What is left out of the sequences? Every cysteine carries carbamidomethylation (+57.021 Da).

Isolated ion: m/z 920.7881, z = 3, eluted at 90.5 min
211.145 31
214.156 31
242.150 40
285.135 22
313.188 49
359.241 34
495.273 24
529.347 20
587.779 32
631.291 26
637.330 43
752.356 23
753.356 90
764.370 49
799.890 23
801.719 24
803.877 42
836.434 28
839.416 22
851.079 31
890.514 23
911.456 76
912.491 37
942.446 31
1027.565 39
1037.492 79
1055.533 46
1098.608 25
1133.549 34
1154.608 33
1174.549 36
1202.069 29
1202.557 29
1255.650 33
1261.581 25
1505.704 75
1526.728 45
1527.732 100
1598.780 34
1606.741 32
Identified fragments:
mz,ion
359.241,y3 +ALR
637.330,y5 +YD
752.356,y6 +D
1037.492,y9 +GEV
1174.549,y10 +H
587.779,y10(2+)
1261.581,y11 +S
631.291,y11(2+)
1505.704,y13 +PF
753.356,y13(2+)
1606.741,y14 +T
803.877,y14(2+)
1133.549,y21(2+)
1202.069,y22(2+) +H
801.719,y22(3+)
211.145,b2 +PI
495.273,b4 +FH
942.446,b9
1055.533,b10 +L
1154.608,b11 +V
1255.650,b12 +T
285.135,internal FH
Rank 1: PIFHGSMTALVTPFSHGEVDYDALR - 0.99
Elemental formula: C125H186N32O37S
Calculated monoisotopic mass: 2759.3377 Da
Backbone bonds with an ion: 13 of 24
From protein: 4-hydroxy-tetrahydrodipicolinate synthase (dapA, A0A3G8M6E5)
Residues: 5-29
Neutral mass: 2759.342 Da
Stretches of unproven order: P1-I2, G5-A9, P13-F14, G17-V19, Y21-D22, A23-R25

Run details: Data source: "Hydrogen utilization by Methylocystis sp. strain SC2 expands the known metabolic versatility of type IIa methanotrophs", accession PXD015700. The sample was prepared from Methylocystis hydrogenophila. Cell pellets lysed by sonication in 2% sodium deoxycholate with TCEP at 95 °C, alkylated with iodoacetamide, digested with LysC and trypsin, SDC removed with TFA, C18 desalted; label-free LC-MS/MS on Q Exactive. Recorded for this sample: strain: SC2; material: cells. The protease here was trypsin. These spectra were measured on Q Exactive.